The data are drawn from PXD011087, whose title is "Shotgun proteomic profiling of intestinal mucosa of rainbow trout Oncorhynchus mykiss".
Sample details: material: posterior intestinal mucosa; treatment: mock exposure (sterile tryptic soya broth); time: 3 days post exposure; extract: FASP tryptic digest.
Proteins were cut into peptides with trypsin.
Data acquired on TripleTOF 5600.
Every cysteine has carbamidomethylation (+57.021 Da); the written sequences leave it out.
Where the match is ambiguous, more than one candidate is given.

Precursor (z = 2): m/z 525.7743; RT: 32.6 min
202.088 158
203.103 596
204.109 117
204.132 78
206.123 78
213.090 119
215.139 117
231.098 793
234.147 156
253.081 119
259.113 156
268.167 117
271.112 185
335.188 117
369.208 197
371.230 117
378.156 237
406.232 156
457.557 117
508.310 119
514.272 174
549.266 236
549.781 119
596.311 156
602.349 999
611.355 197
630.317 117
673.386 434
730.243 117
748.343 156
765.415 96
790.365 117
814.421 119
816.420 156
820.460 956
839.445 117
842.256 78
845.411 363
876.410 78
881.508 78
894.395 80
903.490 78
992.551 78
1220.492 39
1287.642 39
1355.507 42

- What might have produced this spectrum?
  1. TEFAPVATSK - 0.99

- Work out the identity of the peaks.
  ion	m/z
y6	602.349
y8	820.460
b2	231.098
a2	203.103
y7	673.386
y2	234.147
y4	406.232
b2-18	213.090
internal APV	268.167
y3	335.188

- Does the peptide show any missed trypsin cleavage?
  Zero.

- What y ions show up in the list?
  y2, y3, y4, y6, y7 and y8.